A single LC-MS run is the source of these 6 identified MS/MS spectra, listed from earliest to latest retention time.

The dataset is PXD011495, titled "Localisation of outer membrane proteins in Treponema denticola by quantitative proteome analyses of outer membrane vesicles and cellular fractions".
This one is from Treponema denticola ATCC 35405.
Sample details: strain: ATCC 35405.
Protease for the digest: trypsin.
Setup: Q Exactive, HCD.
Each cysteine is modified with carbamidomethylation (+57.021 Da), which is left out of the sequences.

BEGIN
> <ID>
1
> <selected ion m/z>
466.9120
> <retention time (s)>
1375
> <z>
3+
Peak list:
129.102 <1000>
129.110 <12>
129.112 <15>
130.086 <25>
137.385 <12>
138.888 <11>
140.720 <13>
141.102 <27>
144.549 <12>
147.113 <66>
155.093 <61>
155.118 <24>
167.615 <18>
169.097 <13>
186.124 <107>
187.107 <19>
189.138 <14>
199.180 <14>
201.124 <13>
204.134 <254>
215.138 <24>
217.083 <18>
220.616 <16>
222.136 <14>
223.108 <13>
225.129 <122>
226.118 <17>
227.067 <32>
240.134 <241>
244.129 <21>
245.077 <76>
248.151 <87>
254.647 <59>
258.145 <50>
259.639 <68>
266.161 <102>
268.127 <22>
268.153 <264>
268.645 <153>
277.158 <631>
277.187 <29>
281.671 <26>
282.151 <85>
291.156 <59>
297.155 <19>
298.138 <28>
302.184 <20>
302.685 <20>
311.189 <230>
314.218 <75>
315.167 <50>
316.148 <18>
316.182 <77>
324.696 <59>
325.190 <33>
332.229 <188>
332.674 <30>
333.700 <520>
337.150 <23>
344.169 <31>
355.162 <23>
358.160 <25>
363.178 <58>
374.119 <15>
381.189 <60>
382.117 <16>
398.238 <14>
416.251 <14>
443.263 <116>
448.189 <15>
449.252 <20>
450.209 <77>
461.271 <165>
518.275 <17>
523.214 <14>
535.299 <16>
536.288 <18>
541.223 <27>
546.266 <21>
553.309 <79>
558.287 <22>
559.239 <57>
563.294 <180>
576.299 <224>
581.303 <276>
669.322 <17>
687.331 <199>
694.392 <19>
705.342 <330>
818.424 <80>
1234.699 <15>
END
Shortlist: {"HKDSLIEDEKGK": 0.99}
Monoisotopic mass: 1397.7151 Da
Matched intensity: 55%
Bond coverage: 9 of 11
From protein: 5'-nucleotidase family protein (TDE_2257, Q73KG1)
Ion assignments: 147.11 [y1+] | 204.13 [y2+] | 332.23 [y3+] | 461.27 [y4+] | 576.30 [y5+] | 705.34 [y6+] | 818.42 [y7+] | 266.16 [b2+] | 381.19 [b3+] | 581.30 [b5+] | 291.16 [b5++] | 694.39 [b6+] | 129.10 [y1-H2O+] | 130.09 [y1-NH3+] | 186.12 [y2-H2O+] | 187.11 [y2-NH3+] | 314.22 [y3-H2O+] | 443.26 [y4-H2O+] | 222.14 [y4-H2O++] | 558.29 [y5-H2O+] | 687.33 [y6-H2O+] | 344.17 [y6-H2O++] | 248.15 [b2-H2O+] | 363.18 [b3-H2O+] | 450.21 [b4-H2O+] | 563.29 [b5-H2O+] | 282.15 [b5-H2O++] | 553.31 [a5+] | 297.16 [internal EKG-H2O] | 298.14 [internal DSL-H2O] | 315.17 [internal EKG] | 316.15 [internal DSL] | 358.16 [internal IED] | 374.12 [internal EDE]

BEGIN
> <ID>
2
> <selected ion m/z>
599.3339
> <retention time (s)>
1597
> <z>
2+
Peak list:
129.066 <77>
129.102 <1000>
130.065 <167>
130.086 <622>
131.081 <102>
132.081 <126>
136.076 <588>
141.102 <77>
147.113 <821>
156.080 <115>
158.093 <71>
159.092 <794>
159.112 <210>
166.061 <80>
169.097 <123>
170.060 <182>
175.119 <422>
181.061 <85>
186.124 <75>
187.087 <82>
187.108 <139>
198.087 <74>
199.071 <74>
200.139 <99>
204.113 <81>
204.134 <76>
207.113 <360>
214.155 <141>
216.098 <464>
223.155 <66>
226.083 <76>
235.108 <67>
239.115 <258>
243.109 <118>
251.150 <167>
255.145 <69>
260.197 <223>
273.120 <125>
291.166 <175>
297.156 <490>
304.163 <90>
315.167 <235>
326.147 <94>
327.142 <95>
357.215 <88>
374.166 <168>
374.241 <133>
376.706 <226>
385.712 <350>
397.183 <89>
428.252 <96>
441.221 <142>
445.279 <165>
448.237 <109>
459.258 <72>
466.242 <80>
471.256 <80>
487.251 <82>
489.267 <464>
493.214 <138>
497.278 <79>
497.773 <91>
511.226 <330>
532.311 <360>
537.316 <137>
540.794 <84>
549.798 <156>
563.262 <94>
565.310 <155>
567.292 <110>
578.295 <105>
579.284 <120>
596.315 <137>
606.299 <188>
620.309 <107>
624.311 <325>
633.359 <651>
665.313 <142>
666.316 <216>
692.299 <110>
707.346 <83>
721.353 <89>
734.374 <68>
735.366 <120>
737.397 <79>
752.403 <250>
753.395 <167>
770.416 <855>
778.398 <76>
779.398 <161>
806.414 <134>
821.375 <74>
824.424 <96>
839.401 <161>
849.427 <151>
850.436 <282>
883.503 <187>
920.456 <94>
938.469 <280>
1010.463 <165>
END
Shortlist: {"VSQIHTSANIK": 0.99}
Monoisotopic mass: 1196.6513 Da
Matched intensity: 48%
Bond coverage: 10 of 10
From protein: RNA polymerase sigma-27 factor (fliA, Q73J92)
Ion assignments: 147.11 [y1+] | 260.20 [y2+] | 374.24 [y3+] | 445.28 [y4+] | 532.31 [y5+] | 633.36 [y6+] | 770.42 [y7+] | 385.71 [y7++] | 883.50 [y8+] | 549.80 [y10++] | 187.11 [b2+] | 315.17 [b3+] | 428.25 [b4+] | 565.31 [b5+] | 753.40 [b7+] | 824.42 [b8+] | 938.47 [b9+] | 129.10 [y1-H2O+] | 130.09 [y1-NH3+] | 357.22 [y3-NH3+] | 752.40 [y7-H2O+] | 376.71 [y7-H2O++] | 497.28 [y9-H2O++] | 497.77 [y9-NH3++] | 540.79 [y10-H2O++] | 169.10 [b2-H2O+] | 297.16 [b3-H2O+] | 806.41 [b8-H2O+] | 920.46 [b9-H2O+] | 159.11 [a2+] | 537.32 [a5+] | 273.12 [internal SAN] | 326.15 [internal HTS] | 374.17 [internal TSAN] | 397.18 [internal HTSA] | 466.24 [internal SQIH]

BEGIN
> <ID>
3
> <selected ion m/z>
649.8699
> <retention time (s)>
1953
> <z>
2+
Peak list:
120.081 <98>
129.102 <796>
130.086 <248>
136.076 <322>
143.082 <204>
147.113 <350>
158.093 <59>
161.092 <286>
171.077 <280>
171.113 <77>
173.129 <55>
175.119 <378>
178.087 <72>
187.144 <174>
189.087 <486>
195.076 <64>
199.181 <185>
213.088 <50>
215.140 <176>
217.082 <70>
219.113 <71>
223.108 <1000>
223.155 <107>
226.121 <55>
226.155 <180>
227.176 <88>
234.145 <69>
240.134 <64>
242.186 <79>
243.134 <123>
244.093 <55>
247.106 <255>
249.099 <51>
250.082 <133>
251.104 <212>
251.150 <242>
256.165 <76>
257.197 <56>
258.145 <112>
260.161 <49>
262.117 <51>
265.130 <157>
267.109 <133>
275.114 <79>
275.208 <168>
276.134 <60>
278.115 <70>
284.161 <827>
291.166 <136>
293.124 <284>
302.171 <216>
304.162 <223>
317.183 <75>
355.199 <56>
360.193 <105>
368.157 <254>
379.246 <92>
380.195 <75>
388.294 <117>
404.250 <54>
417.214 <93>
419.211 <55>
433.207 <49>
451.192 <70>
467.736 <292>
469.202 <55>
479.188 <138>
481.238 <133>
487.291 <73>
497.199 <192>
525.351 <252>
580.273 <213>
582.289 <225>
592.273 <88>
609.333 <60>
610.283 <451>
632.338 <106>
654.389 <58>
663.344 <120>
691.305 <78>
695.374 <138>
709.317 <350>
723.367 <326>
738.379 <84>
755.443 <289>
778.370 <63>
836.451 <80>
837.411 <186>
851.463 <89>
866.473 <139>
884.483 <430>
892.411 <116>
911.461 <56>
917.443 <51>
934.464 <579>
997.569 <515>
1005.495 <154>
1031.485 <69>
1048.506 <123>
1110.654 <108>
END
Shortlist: {"STILETEHLKK": 0.99}
Monoisotopic mass: 1297.7242 Da
Matched intensity: 36%
Bond coverage: 9 of 10
From protein: ABC transporter, ATP-binding protein (TDE_0167, Q73RC3)
Ion assignments: 147.11 [y1+] | 275.21 [y2+] | 388.29 [y3+] | 525.35 [y4+] | 654.39 [y5+] | 755.44 [y6+] | 884.48 [y7+] | 997.57 [y8+] | 1110.65 [y9+] | 189.09 [b2+] | 302.17 [b3+] | 129.10 [y1-H2O+] | 130.09 [y1-NH3+] | 257.20 [y2-H2O+] | 866.47 [y7-H2O+] | 171.08 [b2-H2O+] | 284.16 [b3-H2O+] | 161.09 [a2+] | 368.16 [internal TEH] | 379.25 [internal HLK] | 380.20 [internal EHL] | 481.24 [internal TEHL] | 497.20 [internal ETEH]

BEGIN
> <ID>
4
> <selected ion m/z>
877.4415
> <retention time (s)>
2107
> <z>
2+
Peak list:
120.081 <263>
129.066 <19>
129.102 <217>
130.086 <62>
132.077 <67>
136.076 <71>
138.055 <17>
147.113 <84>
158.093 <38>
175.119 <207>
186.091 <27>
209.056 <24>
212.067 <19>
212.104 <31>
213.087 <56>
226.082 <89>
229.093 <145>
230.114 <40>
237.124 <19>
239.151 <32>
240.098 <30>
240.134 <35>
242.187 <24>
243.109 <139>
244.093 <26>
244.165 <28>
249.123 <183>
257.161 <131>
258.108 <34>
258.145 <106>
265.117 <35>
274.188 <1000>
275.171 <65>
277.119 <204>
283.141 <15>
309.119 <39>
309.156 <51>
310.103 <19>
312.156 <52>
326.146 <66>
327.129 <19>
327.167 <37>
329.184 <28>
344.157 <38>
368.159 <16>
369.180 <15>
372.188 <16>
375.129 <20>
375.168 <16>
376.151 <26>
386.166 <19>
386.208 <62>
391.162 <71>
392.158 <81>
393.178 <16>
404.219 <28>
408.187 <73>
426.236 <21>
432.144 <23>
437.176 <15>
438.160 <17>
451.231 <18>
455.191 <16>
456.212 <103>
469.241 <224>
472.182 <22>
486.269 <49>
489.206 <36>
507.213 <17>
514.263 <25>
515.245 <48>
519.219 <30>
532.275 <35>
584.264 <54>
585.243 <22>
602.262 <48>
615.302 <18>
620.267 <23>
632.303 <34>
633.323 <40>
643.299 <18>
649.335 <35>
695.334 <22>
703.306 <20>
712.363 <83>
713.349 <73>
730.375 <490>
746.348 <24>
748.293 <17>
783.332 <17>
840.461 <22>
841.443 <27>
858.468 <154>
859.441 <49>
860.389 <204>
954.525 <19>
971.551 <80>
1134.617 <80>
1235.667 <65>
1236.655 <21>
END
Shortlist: {"FENQTYLKPTQEQK": 0.99}
Monoisotopic mass: 1752.8683 Da
Matched intensity: 48%
Bond coverage: 12 of 13
From protein: Glutamate--tRNA ligase (gltX, Q73R87)
Ion assignments: 147.11 [y1+] | 275.17 [y2+] | 404.22 [y3+] | 532.28 [y4+] | 633.32 [y5+] | 730.38 [y6+] | 858.47 [y7+] | 971.55 [y8+] | 1134.62 [y9+] | 1235.67 [y10+] | 277.12 [b2+] | 391.16 [b3+] | 519.22 [b4+] | 620.27 [b5+] | 783.33 [b6+] | 129.10 [y1-H2O+] | 130.09 [y1-NH3+] | 257.16 [y2-H2O+] | 258.15 [y2-NH3+] | 386.21 [y3-H2O+] | 514.26 [y4-H2O+] | 515.25 [y4-NH3+] | 712.36 [y6-H2O+] | 713.35 [y6-NH3+] | 840.46 [y7-H2O+] | 841.44 [y7-NH3+] | 954.53 [y8-NH3+] | 602.26 [b5-H2O+] | 249.12 [a2+] | 309.16 [internal PTQ-H2O] | 326.15 [internal NQT-H2O] | 327.17 [internal PTQ] | 344.16 [internal NQT] | 368.16 [internal QEQ-H2O] | 375.17 [internal QTY-H2O] | 386.17 [internal QEQ] | 393.18 [internal QTY] | 456.21 [internal PTQE] | 120.08 [imm F] | 136.08 [imm Y]

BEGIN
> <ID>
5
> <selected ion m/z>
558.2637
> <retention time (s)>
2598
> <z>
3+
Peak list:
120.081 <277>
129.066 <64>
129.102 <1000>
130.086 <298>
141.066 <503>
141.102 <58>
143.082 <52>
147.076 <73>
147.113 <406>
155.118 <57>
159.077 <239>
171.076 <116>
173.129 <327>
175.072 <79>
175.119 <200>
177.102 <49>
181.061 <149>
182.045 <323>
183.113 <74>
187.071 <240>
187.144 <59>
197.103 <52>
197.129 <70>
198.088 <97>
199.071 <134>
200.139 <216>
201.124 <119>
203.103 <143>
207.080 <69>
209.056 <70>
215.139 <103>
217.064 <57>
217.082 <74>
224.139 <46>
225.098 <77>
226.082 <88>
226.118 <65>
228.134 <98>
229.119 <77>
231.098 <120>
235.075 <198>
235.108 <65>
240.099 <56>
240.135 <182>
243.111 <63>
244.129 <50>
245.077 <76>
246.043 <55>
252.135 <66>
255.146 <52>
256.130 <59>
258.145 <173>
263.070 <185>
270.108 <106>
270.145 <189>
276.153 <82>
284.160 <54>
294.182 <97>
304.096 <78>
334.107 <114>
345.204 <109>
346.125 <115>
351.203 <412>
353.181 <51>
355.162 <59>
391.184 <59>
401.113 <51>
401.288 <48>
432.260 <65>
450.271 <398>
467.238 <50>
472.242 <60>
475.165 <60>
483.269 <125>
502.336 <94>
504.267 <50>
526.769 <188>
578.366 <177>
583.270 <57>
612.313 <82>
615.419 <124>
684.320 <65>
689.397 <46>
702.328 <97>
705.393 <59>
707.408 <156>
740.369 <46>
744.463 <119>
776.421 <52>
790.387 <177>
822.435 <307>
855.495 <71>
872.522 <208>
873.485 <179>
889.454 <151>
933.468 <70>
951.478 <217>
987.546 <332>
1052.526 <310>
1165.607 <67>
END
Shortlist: {"ADM[Oxidation]SSLTEDEKVGFK": 0.99}
Monoisotopic mass: 1671.7662 Da
Matched intensity: 41%
Bond coverage: 12 of 14
From protein: Chaperonin GroEL (groEL, Q73NH7)
Ion assignments: 147.11 [y1+] | 294.18 [y2+] | 351.20 [y3+] | 450.27 [y4+] | 578.37 [y5+] | 707.41 [y6+] | 822.44 [y7+] | 951.48 [y8+] | 1052.53 [y9+] | 526.77 [y9++] | 1165.61 [y10+] | 187.07 [b2+] | 334.11 [b3+] | 129.10 [y1-H2O+] | 130.09 [y1-NH3+] | 432.26 [y4-H2O+] | 689.40 [y6-H2O+] | 345.20 [y6-H2O++] | 933.47 [y8-H2O+] | 467.24 [y8-H2O++] | 270.11 [b3-CH4SO+] | 159.08 [a2+] | 346.13 [internal TED] | 472.24 [internal DEKV] | 475.17 [internal TEDE] | 120.08 [imm F]

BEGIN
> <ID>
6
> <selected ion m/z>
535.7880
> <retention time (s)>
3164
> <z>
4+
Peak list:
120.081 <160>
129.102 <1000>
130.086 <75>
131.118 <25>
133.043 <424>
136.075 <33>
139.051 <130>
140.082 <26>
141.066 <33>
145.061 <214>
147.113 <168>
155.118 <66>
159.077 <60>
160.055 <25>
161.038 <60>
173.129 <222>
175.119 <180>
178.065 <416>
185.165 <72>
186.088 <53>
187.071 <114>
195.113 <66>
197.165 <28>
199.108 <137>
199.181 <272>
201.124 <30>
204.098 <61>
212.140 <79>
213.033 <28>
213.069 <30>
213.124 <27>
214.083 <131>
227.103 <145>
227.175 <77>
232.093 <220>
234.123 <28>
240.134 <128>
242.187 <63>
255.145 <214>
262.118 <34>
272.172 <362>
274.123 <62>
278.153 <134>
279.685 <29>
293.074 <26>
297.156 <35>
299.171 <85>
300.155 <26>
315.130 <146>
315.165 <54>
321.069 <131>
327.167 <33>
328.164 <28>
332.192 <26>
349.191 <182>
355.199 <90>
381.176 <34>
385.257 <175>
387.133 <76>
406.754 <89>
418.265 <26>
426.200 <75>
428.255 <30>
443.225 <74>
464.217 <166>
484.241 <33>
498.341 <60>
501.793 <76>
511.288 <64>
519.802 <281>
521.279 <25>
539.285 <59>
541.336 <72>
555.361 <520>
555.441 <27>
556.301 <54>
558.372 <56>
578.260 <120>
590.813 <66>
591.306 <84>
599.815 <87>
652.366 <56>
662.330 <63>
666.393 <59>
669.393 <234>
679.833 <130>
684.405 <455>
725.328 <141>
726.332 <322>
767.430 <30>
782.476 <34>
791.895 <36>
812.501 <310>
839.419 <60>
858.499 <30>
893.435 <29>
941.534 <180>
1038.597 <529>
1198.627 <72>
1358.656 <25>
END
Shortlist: {"LLKGEQICCPEKEGLLPR": 0.99}
Monoisotopic mass: 2139.1180 Da
Matched intensity: 47%
Bond coverage: 15 of 17
From protein: Glycine reductase complex selenoprotein GrdB2 (grdB-2, Q73KU8)
Ion assignments: 175.12 [y1+] | 272.17 [y2+] | 385.26 [y3+] | 498.34 [y4+] | 555.36 [y5+] | 684.41 [y6+] | 812.50 [y7+] | 406.75 [y7++] | 941.53 [y8+] | 1038.60 [y9+] | 519.80 [y9++] | 1198.63 [y10+] | 599.82 [y10++] | 1358.66 [y11+] | 679.83 [y11++] | 893.44 [y15++] | 227.18 [b2+] | 541.34 [b5+] | 669.39 [b6+] | 782.48 [b7+] | 255.15 [y2-NH3+] | 666.39 [y6-H2O+] | 511.29 [y9-NH3++] | 590.81 [y10-H2O++] | 591.31 [y10-NH3++] | 791.90 [y13-NH3++] | 652.37 [b6-NH3+] | 199.18 [a2+] | 297.16 [internal KGE-H2O] | 300.16 [internal EGL] | 315.13 [internal GEQ] | 315.17 [internal KGE] | 355.20 [internal PEK] | 387.13 [internal CPE] | 443.23 [internal KGEQ] | 484.24 [internal PEKE] | 133.04 [imm C(cam)]